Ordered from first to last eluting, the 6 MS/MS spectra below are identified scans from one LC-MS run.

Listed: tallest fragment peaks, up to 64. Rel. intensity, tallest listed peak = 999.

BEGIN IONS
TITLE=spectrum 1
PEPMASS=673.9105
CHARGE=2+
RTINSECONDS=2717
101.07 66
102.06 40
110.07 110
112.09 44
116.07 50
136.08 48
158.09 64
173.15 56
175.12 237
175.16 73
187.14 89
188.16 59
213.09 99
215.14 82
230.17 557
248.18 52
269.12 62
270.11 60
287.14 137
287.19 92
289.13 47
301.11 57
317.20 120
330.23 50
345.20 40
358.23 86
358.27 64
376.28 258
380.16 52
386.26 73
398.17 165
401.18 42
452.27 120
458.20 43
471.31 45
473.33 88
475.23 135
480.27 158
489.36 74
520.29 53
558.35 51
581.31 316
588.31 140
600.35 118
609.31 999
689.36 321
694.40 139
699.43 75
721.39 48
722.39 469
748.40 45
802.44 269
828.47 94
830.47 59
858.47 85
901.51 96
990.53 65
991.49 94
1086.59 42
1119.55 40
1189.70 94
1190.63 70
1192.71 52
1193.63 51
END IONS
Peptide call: (+229.16)-GVATNWLK(+229.16)
Assignment confidence: 90%
Close rivals: nothing close
Annotation: y1 +K(+229.16) at 376.28 | y2 +L at 489.36 | b1 +(+229.16)-G at 287.19 | b2 +V at 386.26 | b4 +AT at 558.35 | b6 +NW at 858.47 | a2 at 358.27 | a6 at 830.47 | intact tag at 230.17
Probably mixed in: (+229.16)-QLEVETLMR (2+, m/z 674.38): y1 at 175.12 | b2 at 471.31 | y4 at 520.29 | b3 at 600.35 | b4 at 699.43 | y6 at 748.40 | b5 at 828.47 | y8 at 990.53

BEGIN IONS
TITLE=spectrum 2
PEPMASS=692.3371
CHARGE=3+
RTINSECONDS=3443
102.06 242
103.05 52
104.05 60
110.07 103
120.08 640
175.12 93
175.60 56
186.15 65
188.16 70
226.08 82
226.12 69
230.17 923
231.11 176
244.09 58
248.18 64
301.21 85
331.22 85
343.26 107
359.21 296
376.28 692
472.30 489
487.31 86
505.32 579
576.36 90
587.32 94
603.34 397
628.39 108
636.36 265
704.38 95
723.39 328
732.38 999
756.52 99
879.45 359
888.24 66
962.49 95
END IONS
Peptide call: (+229.16)-ELMEFTENESMEK(+229.16)
Assignment confidence: 99%
Close rivals: nothing close
Annotation: y1 +K(+229.16) at 376.28 | y2 +E at 505.32 | y3 +M at 636.36 | y4 +S at 723.39 | b1 +(+229.16)-E at 359.21 | b2 +L at 472.30 | b3 +M at 603.34 | b4 +E at 732.38 | b5 +F at 879.45 | y2-H2O at 487.31 | b6-H2O at 962.49 | a1 at 331.22 | a4 at 704.38 | internal EN-H2O at 226.08 | internal EN at 244.09 | imm. E at 102.06 | imm. M at 104.05 | imm. F at 120.08 | intact tag at 230.17

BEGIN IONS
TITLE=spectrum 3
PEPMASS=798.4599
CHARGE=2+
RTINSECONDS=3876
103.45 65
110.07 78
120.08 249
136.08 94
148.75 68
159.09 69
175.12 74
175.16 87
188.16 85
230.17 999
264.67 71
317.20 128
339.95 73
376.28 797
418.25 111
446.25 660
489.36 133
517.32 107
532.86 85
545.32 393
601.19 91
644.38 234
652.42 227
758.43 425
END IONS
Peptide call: (+229.16)-SEVVNWYLK(+229.16)
Assignment confidence: 99%
Close rivals: nothing close
Annotation: y1 +K(+229.16) at 376.28 | y2 +L at 489.36 | y3 +Y at 652.42 | b1 +(+229.16)-S at 317.20 | b2 +E at 446.25 | b3 +V at 545.32 | b4 +V at 644.38 | b5 +N at 758.43 | a2 at 418.25 | a3 at 517.32 | imm. Y at 136.08 | imm. W at 159.09 | intact tag at 230.17

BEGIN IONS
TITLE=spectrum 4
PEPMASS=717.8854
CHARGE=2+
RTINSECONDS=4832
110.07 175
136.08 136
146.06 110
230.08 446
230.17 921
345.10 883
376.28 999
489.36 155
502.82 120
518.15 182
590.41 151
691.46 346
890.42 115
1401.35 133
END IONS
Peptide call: (+42.01)-MNDDILTTLK(+229.16)
Assignment confidence: 99%
Close rivals: nothing close
Annotation: y1 +K(+229.16) at 376.28 | y2 +L at 489.36 | y3 +T at 590.41 | y4 +T at 691.46 | b4 at 518.15 | a1 at 146.06 | internal NDD at 345.10 | intact tag at 230.17

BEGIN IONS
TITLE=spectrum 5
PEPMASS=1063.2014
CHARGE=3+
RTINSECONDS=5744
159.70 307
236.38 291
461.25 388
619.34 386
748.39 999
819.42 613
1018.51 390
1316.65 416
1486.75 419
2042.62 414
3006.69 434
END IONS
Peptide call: (+229.16)-NFQEAQANLNEAAAGLNQSANELVQASR
Assignment confidence: 90%
Close rivals: nothing close
Annotation: y4 at 461.25 | y12 at 1316.65 | y14 +GL at 1486.75 | b3 +(+229.16)-NFQ at 619.34 | b4 +E at 748.39 | b5 +A at 819.42 | b7 +QA at 1018.51

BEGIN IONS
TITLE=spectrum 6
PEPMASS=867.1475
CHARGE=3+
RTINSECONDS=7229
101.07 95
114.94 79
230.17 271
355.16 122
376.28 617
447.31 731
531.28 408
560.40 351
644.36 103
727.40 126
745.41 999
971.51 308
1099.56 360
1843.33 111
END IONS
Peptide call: (+229.16)-WDLTPEQINQLTEELIAK(+229.16)
Assignment confidence: 90%
Close rivals: nothing close
Annotation: y1 +K(+229.16) at 376.28 | y2 +A at 447.31 | y3 +I at 560.40 | b2 +(+229.16)-WD at 531.28 | b3 +L at 644.36 | b4 +T at 745.41 | b6 +PE at 971.51 | b7 +Q at 1099.56 | b4-H2O at 727.40 | internal PEQ at 355.16 | imm. Q at 101.07 | intact tag at 230.17

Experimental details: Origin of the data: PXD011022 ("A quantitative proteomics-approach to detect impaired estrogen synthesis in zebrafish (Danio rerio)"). Material from Danio rerio was analysed. Recorded for this sample: material: testis; time: 21 days exposure. The protease used was trypsin. Acquired on Q Exactive.